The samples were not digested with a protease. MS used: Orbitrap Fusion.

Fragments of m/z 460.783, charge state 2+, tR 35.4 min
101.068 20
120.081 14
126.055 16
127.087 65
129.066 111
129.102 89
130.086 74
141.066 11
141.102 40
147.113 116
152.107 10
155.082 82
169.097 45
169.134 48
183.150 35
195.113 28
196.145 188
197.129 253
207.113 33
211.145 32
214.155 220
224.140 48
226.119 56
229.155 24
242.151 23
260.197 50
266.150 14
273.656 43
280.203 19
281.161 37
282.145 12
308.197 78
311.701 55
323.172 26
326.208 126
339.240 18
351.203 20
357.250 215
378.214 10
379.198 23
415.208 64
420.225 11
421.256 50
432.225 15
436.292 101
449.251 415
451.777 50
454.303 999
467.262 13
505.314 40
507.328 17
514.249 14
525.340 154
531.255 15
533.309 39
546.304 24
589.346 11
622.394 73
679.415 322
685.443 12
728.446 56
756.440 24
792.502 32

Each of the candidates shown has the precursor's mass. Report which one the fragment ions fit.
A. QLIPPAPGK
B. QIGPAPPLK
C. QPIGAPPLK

Best fit: B

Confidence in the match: 99%
Interpreted peaks:
y1: 147.113
y2: 260.197
y3: 357.250
y4: 454.303
y5: 525.340
y6: 622.394
y6^2: 311.701
y7: 679.415
y8: 792.502
b2: 242.151
b5: 467.262
y1-H2O: 129.102
y1-NH3: 130.086
y3-H2O: 339.240
y4-H2O: 436.292
b2-H2O: 224.140
b3-H2O: 281.161
b3-NH3: 282.145
b4-H2O: 378.214
b4-NH3: 379.198
b5-H2O: 449.251
b6-H2O: 546.304
b8-H2O: 756.440
a2: 214.155
precursor-H2O^2: 451.777
internal GP-CO: 127.087
internal PA-CO: 141.102
internal GP: 155.082
internal PA: 169.097
internal PL-CO: 183.150
internal PP: 195.113
internal PL: 211.145
internal GPA: 226.119
internal PAP: 266.150
internal PPL: 308.197
internal GPAP: 323.172